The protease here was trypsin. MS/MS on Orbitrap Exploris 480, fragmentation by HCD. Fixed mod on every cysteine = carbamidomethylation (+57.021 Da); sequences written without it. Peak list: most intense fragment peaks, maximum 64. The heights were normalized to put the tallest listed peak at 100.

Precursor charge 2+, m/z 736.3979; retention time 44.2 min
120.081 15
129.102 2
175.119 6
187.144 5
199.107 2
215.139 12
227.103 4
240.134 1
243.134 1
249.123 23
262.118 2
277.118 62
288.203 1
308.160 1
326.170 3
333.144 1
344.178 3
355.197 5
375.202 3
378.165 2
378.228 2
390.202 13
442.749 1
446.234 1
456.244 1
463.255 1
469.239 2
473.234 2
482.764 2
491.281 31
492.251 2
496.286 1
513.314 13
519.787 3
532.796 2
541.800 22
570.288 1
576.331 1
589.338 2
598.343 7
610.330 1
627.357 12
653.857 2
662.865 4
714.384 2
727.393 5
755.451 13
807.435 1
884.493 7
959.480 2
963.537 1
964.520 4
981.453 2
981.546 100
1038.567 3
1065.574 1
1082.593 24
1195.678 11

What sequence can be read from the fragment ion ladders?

The precursor at m/z 736.3979, charge 2+, has a neutral mass of 1470.781 Da.

y series | from C-terminus | start H2O + H+ (19.018):
y1 175.119: +156.101 = R
y2 288.203: +113.084 = L/I
y4 513.314: +225.111 = a mass that would fit P + Q
y5 627.357: +114.043 = N
y6 755.451: +128.094 = K
y7 884.493: +129.042 = E
y8 981.546: +97.053 = P
y9 1082.593: +101.047 = T
y10 1195.678: +113.085 = L/I
End of the y ladder to MH+: 276.11 = a mass that would fit E + F

b series, read from the N-terminus, beginning at a proton (1.007):
b2 277.118: +276.111 = a mass that would fit E + F
b3 390.202: +113.084 = L/I
b(n) 959.480: +569.278 = a gap (residues unknown)

What the steps support is <276.111>LTPEKN<225.111>LR; they leave the rest open. Read L as L or I.

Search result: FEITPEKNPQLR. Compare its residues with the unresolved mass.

276.111 Da is FE, whose residues add up to 276.111.
225.111 Da is PQ, whose residues add up to 225.111.
Calculated mass 1470.783 Da; observed 1470.781 Da.

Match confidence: secure
Matched peaks:
mz,ion
120.081,imm. F
175.119,y1
187.144,internal IT-CO
199.107,internal TP
215.139,internal IT
227.103,internal PE
243.134,internal EI
249.123,a2
277.118,b2
288.203,y2
326.170,internal EIT-H2O
344.178,internal EIT
355.197,internal PEK
378.228,y6^2
390.202,b3
442.749,y7^2
456.244,internal TPEK
469.239,internal PEKN
473.234,b4-H2O
482.764,y8-NH3^2
491.281,y8^2
496.286,y4-NH3
513.314,y4
532.796,y9-H2O^2
541.800,y9^2
570.288,b5-H2O
589.338,y10-H2O^2
598.343,y10^2
610.330,y5-NH3
627.357,y5
653.857,y11-H2O^2
662.865,y11^2
727.393,precursor-H2O^2
755.451,y6
884.493,y7
959.480,b8
963.537,y8-H2O
964.520,y8-NH3
981.546,y8
1065.574,y9-NH3
1082.593,y9
1195.678,y10